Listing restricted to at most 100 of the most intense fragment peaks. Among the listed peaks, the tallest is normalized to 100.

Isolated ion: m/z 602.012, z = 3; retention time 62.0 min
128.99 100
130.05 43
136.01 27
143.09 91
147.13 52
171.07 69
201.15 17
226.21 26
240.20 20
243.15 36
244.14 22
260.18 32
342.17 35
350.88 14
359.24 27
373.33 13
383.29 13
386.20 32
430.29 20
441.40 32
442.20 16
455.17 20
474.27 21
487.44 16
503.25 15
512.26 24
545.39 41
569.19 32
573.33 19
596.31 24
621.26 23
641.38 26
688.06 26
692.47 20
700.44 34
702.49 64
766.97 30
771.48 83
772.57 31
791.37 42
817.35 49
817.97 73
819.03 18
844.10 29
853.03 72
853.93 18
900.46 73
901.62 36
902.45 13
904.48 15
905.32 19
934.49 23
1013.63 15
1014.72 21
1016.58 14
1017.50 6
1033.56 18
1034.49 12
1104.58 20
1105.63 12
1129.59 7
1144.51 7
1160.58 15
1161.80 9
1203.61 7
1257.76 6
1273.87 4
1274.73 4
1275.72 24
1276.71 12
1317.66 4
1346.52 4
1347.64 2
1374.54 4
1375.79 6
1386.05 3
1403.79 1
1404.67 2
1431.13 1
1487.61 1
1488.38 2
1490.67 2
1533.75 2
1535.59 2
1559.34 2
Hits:
* VATEKDFLEAVNKVIK, probability 0.99
Bond coverage: 15 of 15; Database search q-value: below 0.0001; Measured neutral mass: 1803.014 Da; Stretches of unproven order: none
Peak labels:
y1	147.13
y2	260.18
y3	359.24
y4	487.44
y6	700.44
y6^2	350.88
y7	771.48
y7^2	386.20
y8	900.46
y9	1013.63
y10	1160.58
y11	1275.72
y12	1403.79
y12^2	702.49
y13^2	766.97
y14^2	817.35
y14^3	545.39
y15^2	853.03
y15^3	569.19
b2	171.07
b7	791.37
b8	904.48
b9	1033.56
b10	1104.58
b11	1203.61
b12	1317.66
y1-H2O	128.99
y2-NH3	243.15
y3-NH3	342.17
y11-H2O	1257.76
y15-H2O^2	844.10
b5-NH3	512.26
a2	143.09
parent-H2O^3	596.31
y7 iso1	772.57
y8 iso1	901.62
b9 iso1	1034.49
b10 iso1	1105.63
y11 iso1	1276.71

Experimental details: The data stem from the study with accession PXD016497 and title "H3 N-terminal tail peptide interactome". Derived from Xenopus laevis. Digestion enzyme: trypsin. The instrument was Orbitrap Fusion, and the fragmentation method was HCD. Fragments were measured at unit resolution, so match them within 0.5 m/z.